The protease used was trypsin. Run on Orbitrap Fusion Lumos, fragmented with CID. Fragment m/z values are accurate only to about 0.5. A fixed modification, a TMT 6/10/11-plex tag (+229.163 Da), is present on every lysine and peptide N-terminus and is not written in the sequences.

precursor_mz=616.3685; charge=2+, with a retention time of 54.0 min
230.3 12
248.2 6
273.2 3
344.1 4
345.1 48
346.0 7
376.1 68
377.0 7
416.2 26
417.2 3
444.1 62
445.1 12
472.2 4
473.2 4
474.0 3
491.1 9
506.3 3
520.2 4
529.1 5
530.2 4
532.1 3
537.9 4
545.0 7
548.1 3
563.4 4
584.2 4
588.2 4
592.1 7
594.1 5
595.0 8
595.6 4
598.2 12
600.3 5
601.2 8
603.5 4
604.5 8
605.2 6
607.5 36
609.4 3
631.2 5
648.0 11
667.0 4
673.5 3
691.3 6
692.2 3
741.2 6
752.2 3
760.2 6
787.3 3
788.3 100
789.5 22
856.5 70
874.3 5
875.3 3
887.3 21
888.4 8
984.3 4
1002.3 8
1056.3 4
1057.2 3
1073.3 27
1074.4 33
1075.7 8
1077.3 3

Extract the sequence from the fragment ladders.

The precursor sits at m/z 616.3685 with charge 2+, so the neutral mass is 1230.722 Da.

y series, C-terminal end first, starting from the mass of water plus a proton (19.018):
y1 376.1: +357.1 = K(+229.16)
y2 491.1: +115.0 = D
y3 604.5: +113.4 = L/I
y4 691.3: +86.8 = S
y5 788.3: +97.0 = P
y6 887.3: +99.0 = V
MH+ exceeds the last y ion by 344.4, corresponding to D with the terminal +229.16

b ions: N-terminus first, starting mass one proton (1.007):
b1 345.1: +344.1 = D with the terminal +229.16
b2 444.1: +99.0 = V
b? 741.2: +297.1 = an open gap
b? 856.5: +115.3 = D
Remainder from the last b ion to MH+ minus water: 357.2 = K(+229.16)

DVPSLDK is the matched peptide, and its calculated mass is 1230.723 Da. The masses do not tell L from I, so that choice is not read from the ladders.

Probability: 0.98
Explained peaks: 788.3 [y5] | 856.5 [b6] | 376.1 [y1] | 444.1 [b2] | 345.1 [b1] | 607.5 [precursor-H2O 2+] | 416.2 [a2] | 789.5 [y5 isotope] | 887.3 [y6] | 445.1 [b2 isotope] | 491.1 [y2] | 888.4 [y6 isotope] | 604.5 [y3] | 377.0 [y1 isotope] | 691.3 [y4] | 741.2 [b5] | 692.2 [y4 isotope]